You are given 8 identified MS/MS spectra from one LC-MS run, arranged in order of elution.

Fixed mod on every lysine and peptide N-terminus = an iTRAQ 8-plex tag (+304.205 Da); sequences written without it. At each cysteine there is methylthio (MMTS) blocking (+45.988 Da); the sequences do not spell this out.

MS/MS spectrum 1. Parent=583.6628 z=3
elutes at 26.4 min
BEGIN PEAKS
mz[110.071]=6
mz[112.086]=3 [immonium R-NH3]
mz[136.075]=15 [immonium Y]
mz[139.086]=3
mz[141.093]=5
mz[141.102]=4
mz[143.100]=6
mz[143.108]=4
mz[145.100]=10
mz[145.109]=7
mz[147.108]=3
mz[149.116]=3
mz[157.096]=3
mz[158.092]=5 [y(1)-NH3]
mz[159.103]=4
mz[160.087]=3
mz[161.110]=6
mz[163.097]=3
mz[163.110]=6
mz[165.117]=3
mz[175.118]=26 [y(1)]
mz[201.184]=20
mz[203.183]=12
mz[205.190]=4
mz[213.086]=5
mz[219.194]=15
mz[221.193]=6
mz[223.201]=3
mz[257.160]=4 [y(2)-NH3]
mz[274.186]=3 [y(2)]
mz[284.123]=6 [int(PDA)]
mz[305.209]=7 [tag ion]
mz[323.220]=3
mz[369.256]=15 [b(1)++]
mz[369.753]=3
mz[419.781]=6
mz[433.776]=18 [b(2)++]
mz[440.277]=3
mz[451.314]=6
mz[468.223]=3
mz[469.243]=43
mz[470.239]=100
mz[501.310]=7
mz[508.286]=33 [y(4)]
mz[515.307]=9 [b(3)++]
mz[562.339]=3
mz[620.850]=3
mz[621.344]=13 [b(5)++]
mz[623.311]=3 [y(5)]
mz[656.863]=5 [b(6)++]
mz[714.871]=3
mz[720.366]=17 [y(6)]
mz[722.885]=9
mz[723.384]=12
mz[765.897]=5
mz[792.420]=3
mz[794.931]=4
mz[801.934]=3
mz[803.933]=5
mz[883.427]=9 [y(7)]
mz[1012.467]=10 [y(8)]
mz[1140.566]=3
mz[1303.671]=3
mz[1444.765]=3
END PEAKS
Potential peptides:
#1 KEYPDAYVR | 0.99

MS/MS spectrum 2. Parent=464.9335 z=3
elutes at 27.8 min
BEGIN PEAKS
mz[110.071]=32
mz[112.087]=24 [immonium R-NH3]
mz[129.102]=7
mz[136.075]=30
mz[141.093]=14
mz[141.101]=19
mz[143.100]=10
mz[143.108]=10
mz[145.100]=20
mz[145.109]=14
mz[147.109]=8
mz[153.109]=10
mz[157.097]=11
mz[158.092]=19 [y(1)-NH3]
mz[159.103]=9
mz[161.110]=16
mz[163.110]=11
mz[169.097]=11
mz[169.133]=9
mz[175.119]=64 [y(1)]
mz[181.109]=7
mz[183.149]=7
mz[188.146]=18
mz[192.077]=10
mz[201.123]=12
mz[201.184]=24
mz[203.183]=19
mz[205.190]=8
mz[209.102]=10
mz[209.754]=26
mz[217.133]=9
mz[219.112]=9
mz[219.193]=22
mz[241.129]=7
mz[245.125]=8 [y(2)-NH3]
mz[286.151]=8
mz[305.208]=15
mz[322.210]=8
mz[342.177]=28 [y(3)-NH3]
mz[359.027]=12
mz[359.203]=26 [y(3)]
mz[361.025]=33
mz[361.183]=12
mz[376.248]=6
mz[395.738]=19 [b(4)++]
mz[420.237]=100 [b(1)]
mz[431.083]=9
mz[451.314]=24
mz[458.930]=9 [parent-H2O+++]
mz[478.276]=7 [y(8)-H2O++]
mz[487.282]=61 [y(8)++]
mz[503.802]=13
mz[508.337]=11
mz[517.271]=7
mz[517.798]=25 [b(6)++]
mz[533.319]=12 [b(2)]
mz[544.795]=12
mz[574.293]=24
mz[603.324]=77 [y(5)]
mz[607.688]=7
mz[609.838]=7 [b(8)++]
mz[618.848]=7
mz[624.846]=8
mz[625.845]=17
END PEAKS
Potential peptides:
#1 DITRPFPSR | 0.90

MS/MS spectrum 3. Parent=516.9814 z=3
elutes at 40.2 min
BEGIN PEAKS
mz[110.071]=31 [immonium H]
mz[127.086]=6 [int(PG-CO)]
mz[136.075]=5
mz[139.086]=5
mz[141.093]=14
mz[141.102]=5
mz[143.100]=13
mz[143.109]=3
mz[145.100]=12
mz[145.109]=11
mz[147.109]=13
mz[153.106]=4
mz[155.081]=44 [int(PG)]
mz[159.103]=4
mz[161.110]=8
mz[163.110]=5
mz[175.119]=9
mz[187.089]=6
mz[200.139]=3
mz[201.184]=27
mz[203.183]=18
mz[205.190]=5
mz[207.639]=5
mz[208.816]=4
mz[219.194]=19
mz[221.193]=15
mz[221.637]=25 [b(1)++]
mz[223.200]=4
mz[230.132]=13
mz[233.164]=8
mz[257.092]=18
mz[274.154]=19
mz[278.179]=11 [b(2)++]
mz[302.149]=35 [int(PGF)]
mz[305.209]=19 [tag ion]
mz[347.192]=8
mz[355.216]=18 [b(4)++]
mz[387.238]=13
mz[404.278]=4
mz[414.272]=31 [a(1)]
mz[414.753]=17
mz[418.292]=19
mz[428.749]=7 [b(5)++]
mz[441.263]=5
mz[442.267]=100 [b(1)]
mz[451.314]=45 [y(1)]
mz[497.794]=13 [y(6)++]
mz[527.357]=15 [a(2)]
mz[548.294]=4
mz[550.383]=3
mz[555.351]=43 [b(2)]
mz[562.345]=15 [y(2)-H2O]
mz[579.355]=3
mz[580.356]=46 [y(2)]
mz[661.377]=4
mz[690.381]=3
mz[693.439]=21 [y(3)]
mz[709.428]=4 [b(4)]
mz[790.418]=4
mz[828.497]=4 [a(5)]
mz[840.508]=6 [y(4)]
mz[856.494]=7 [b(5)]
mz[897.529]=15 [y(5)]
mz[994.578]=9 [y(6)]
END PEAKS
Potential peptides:
#1 HLPGFIEK | 0.99

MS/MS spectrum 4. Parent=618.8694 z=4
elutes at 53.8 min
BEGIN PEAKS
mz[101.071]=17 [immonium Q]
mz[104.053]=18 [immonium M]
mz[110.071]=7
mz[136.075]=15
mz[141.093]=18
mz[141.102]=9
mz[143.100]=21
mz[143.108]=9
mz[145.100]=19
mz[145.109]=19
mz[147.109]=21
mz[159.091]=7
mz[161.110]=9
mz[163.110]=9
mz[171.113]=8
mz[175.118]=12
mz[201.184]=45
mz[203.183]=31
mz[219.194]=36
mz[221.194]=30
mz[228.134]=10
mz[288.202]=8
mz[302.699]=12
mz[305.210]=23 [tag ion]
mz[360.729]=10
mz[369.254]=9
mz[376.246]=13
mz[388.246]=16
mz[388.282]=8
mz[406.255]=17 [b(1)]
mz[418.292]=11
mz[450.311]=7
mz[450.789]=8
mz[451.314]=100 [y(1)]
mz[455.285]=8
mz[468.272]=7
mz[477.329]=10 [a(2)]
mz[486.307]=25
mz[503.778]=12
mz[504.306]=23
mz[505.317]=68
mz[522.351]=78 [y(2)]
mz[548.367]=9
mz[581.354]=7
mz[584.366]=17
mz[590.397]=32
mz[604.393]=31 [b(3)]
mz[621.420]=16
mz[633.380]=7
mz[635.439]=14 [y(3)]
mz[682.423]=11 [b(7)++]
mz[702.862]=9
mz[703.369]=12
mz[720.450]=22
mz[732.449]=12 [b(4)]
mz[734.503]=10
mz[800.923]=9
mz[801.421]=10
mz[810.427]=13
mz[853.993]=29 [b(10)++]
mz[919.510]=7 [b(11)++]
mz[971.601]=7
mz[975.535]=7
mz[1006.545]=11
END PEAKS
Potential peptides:
#1 TVVQAQKLDDMLAK | 0.99

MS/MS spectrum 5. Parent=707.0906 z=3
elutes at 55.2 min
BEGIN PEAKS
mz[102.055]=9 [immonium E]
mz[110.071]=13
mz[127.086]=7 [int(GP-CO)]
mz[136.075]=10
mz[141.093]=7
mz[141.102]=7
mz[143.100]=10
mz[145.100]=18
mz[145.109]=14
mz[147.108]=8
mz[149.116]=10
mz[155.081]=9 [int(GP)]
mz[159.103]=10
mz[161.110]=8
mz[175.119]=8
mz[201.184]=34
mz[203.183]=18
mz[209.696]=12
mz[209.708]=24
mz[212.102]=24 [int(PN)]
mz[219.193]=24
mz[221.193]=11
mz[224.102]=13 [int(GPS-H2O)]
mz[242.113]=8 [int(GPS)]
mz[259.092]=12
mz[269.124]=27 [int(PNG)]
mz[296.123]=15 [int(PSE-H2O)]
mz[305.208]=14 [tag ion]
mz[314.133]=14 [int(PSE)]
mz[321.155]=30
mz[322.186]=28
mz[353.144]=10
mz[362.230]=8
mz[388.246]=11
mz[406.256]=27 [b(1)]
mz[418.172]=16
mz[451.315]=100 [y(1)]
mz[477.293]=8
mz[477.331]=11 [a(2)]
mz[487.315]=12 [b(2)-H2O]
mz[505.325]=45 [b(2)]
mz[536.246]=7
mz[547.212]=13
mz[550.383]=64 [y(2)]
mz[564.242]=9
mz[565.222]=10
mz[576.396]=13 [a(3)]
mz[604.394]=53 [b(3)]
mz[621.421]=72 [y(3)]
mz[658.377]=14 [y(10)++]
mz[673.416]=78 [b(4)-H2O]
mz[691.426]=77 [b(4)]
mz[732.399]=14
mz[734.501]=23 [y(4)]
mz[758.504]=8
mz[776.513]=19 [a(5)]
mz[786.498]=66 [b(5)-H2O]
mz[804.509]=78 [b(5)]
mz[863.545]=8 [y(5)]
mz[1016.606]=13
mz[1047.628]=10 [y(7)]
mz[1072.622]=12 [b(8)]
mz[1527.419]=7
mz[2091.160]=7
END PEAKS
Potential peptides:
#1 TVVSIPNGPSELAVK | 0.99

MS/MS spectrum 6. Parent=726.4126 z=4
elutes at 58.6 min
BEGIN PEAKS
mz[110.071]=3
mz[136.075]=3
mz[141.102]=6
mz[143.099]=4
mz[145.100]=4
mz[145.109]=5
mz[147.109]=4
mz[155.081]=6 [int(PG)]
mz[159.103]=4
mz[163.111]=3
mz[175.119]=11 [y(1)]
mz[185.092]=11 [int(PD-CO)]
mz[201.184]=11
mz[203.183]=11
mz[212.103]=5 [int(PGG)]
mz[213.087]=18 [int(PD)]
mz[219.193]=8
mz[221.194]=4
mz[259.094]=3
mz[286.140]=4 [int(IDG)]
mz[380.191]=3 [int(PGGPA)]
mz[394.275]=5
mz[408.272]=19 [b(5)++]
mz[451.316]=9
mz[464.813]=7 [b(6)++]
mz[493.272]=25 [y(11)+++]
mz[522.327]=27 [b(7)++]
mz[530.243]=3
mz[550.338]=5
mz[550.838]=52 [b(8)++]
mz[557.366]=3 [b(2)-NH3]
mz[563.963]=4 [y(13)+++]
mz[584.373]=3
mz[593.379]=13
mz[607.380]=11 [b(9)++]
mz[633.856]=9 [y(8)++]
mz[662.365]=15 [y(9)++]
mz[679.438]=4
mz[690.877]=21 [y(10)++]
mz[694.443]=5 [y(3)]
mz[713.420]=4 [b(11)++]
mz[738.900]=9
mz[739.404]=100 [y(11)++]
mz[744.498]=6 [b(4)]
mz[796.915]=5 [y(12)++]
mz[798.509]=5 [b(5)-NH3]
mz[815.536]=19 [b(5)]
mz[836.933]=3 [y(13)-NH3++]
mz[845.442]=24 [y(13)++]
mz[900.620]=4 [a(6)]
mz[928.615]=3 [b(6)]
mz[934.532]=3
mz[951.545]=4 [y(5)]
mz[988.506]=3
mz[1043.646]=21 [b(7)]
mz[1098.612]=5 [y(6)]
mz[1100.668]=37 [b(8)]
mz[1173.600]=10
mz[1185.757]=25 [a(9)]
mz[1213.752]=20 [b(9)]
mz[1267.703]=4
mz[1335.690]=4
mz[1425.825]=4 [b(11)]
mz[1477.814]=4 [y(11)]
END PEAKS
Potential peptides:
#1 RLVAAIDGLPDPGGPAFQESKR | 0.99

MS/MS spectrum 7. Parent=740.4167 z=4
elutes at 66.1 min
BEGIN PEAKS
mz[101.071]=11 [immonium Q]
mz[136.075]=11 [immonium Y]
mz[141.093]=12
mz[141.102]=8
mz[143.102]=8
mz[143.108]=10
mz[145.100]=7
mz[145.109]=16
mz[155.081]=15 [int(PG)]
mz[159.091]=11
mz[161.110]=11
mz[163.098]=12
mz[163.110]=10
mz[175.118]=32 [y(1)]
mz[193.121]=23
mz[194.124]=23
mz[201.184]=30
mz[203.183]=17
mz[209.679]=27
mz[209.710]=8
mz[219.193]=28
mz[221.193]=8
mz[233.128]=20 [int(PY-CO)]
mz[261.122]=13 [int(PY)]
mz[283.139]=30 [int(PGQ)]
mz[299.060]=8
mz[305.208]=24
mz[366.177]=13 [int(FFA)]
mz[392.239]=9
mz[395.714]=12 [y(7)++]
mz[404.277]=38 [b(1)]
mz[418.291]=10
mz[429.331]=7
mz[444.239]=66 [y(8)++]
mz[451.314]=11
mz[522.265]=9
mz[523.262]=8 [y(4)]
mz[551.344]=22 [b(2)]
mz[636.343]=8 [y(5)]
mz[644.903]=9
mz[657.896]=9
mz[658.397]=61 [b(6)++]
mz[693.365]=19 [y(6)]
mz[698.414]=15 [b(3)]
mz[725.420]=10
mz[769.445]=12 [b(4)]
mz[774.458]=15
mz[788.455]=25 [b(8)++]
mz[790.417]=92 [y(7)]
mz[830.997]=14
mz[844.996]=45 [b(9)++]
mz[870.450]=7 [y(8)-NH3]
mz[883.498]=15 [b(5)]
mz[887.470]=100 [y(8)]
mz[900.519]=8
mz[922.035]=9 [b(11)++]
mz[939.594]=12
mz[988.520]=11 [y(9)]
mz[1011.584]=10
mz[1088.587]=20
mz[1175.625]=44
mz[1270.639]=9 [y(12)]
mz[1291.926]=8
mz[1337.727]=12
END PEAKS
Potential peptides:
#1 VFFANKPYLPGQTPPGLQGYR | 0.99

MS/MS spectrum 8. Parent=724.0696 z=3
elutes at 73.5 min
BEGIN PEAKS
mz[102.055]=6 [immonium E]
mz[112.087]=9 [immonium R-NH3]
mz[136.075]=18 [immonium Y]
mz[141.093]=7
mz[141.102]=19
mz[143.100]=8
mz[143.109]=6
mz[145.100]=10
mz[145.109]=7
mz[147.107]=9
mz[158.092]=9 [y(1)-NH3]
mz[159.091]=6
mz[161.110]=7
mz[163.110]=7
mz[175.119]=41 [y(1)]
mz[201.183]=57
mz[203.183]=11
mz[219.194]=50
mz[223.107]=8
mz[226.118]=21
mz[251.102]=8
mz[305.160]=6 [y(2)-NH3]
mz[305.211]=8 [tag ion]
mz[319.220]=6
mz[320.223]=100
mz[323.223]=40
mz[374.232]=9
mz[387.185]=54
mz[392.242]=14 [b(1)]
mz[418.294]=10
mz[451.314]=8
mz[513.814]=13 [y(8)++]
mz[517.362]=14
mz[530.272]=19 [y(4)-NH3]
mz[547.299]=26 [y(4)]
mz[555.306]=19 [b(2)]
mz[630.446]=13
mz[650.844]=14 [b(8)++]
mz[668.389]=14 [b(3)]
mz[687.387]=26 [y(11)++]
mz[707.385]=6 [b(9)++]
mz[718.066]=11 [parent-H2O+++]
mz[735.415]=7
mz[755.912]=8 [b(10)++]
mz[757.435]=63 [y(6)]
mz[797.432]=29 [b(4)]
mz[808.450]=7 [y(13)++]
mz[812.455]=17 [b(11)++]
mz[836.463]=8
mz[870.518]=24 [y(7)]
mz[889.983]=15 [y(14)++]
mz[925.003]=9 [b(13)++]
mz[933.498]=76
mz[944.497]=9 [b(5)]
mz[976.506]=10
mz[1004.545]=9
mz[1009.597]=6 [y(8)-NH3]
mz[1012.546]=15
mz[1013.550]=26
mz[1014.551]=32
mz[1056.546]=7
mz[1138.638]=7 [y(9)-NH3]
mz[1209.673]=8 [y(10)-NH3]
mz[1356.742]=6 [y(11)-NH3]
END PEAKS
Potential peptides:
#1 SYIEFAERLPLPQFR | 0.99

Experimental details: The sample derives from Triticum aestivum. Near-isogenic wheat lines differing at the drought tolerance QTL qDSI.4B.1 on chromosome 4BS (tolerant versus susceptible isolines) were grown under well-watered or drought stress conditions, and flag leaves were sampled 7 days after anthesis. Leaf proteomes were compared by iTRAQ 8-plex labelling to find proteins behind the tolerance, with three biological replicates. Sample details: strain: near-isogenic line pair qDSI.4B.1-8; material: flag leaf; time: 7 days after anthesis; fraction: 8. Digested with trypsin. Mass spectrometer: Q Exactive HF.